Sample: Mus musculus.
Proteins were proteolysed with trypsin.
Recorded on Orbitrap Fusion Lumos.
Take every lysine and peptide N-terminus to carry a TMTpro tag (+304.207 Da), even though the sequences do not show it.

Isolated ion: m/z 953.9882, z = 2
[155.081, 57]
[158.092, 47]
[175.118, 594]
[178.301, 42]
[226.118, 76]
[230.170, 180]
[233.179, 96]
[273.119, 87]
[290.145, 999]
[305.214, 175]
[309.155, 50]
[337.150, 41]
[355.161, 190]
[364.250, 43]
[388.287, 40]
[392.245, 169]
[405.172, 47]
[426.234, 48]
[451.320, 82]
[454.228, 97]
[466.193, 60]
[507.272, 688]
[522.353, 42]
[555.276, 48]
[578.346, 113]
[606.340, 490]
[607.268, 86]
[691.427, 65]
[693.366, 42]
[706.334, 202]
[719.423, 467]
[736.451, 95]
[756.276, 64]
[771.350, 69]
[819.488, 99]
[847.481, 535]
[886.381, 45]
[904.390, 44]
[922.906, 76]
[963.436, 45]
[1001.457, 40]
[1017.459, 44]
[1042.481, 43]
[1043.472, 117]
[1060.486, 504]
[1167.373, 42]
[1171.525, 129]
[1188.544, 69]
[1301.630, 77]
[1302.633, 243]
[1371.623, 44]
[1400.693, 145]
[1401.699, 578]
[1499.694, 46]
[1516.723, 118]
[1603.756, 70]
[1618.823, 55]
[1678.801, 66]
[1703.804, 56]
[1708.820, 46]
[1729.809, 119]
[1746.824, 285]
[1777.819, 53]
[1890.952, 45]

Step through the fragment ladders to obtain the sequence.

Given a precursor m/z of 953.9882 and a charge of 2+, the neutral mass equals 1905.962 Da.

For the y series, read from the C-terminus and start from water plus a proton (19.018):
y1 175.118: +156.100 = R
y2 290.145: +115.027 = D
y3 405.172: +115.027 = D
y5 607.268: +202.096 = a gap that may be A + M, or C + V, or T + T (this step gives no order)
y6 706.334: +99.066 = V
y? 963.436: +257.102 = a gap that may be A + W, or E + Q (this step gives no order)
y? 1060.486: +97.050 = P
y? 1188.544: +128.058 = Q
y? 1301.630: +113.086 = L/I
y? 1400.693: +99.063 = V
Going from the last y ion to the whole peptide (MH+): 506.28 = a gap that may be A + M, or C + V, or D + S, after taking off the terminal +304.21 (this step gives no order)

The b-ion series, read from the N-terminus, with a start of 1.007 (one proton):
b1 392.245: +391.238 = S with the terminal +304.21
b2 507.272: +115.027 = D
b3 606.340: +99.068 = V
b4 719.423: +113.083 = L/I
b5 847.481: +128.058 = Q

Partial sequence: SDVLQP(257.102 Da)V(202.096 Da)DDR. Leu and Ile weigh the same, so both are written L.

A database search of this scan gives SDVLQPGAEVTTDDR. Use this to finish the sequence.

257.102: GAE, 257.101 by calculation
202.096: TT, 202.095 by calculation
Its calculated mass is 1905.960 Da, and the precursor gives 1905.962.

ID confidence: 0.99
Assignments:
* 175.118 = y1
* 290.145 = y2
* 405.172 = y3
* 607.268 = y5
* 706.334 = y6
* 963.436 = y9
* 1060.486 = y10
* 1188.544 = y11
* 1301.630 = y12
* 1400.693 = y13
* 392.245 = b1
* 507.272 = b2
* 606.340 = b3
* 719.423 = b4
* 847.481 = b5
* 158.092 = y1-NH3
* 273.119 = y2-NH3
* 1042.481 = y10-H2O
* 1171.525 = y11-NH3
* 364.250 = a1
* 578.346 = a3
* 691.427 = a4
* 819.488 = a5
* 155.081 = int(PG)
* 226.118 = int(QP)
* 355.161 = int(PGAE)
* 454.228 = int(PGAEV)
* 555.276 = int(PGAEVT)
* 305.214 = tag ion